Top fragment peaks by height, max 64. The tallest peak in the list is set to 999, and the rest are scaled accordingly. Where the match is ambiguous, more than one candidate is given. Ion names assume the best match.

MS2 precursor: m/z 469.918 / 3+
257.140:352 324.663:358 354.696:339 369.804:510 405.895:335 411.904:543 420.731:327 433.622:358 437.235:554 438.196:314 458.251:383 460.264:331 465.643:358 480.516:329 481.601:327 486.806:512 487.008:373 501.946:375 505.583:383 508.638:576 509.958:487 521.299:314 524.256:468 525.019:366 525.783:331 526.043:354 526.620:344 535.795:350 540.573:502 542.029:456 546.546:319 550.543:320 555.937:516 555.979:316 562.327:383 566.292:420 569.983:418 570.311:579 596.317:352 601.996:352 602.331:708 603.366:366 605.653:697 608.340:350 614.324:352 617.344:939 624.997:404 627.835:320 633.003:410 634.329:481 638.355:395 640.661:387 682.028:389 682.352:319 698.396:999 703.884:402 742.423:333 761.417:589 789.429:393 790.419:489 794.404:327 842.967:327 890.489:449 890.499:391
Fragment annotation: 614.324 y(5) | 617.344 y(10)^2 | 794.404 b(7) | 596.317 y(5)-H2O | 608.340 y(10)-H2O^2 | 437.235 b(8)-H2O^2
Putative peptide: SSFKRTSPFLTH (prob. 60%)
Neutral mass: 1406.732 Da

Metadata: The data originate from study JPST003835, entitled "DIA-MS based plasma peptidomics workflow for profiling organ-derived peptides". Taxonomy: Mus musculus. Keep in mind that nobody digested this sample with a protease before measuring it. The instrument was timsTOF HT.